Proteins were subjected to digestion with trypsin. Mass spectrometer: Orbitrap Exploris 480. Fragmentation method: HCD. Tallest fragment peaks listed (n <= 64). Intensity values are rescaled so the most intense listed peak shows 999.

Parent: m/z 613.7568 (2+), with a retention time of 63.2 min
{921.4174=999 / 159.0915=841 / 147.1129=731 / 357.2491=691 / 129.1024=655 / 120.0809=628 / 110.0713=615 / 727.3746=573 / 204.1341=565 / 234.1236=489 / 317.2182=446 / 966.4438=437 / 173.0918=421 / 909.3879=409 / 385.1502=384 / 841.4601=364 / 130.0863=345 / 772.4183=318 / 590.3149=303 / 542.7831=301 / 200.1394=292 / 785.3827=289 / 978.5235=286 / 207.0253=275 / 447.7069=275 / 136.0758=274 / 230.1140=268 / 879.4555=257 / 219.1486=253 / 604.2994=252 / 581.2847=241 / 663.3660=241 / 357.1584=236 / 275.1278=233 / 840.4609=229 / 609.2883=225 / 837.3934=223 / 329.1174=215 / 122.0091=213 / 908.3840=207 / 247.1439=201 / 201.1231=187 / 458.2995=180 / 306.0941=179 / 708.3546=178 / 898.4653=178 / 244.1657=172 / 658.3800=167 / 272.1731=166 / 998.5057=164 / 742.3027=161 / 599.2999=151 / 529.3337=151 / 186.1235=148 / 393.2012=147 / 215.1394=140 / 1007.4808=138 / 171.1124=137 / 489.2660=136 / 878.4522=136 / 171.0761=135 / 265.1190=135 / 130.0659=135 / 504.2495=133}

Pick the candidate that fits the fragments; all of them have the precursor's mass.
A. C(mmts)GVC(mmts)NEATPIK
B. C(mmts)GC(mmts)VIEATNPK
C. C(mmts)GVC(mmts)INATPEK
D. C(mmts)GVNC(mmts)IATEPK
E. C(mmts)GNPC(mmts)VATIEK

A (C(mmts)GVC(mmts)NEATPIK).

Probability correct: 99%
What each peak is: 122.0091 = a1, 129.1024 = y1-18, 130.0863 = y1-17, 147.1129 = y1, 207.0253 = b2, 306.0941 = b3, 357.2491 = y3, 458.2995 = y4, 529.3337 = y5, 658.3800 = y6, 772.4183 = y7, 921.4174 = y8